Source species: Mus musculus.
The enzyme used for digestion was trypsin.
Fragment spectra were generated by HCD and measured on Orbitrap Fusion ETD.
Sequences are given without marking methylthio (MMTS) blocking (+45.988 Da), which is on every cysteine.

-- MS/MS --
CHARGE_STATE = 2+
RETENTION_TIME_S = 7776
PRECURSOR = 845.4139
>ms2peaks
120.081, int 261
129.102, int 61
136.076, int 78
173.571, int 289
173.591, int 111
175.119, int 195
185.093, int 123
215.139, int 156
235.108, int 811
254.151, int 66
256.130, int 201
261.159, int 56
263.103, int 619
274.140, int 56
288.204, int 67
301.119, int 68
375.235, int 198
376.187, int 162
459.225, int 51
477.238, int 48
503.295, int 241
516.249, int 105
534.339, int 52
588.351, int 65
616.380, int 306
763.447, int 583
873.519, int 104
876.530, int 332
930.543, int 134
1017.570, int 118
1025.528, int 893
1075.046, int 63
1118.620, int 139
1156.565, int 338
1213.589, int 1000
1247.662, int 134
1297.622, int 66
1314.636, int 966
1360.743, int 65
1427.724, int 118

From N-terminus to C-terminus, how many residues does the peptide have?
It contains 14 residues.

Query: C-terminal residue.
Arginine, i.e. R.

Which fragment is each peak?
175.119 -> y1 +R, 288.204 -> y2 +L, 375.235 -> y3 +S, 503.295 -> y4 +Q, 616.380 -> y5 +L, 763.447 -> y6 +F, 876.530 -> y7 +L, 1025.528 -> y8 +C, 1156.565 -> y9 +M, 1213.589 -> y10 +G, 1314.636 -> y11 +T, 1427.724 -> y12 +L, 263.103 -> b2 +DF, 376.187 -> b3 +L, 477.238 -> b4 +T, 1297.622 -> y11-NH3, 459.225 -> b4-H2O, 516.249 -> b5-H2O, 235.108 -> a2, 215.139 -> int LT, 261.159 -> int FL, 120.081 -> Imm-F

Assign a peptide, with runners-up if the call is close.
{"DFLTGMCLFLQSLR": "99%"}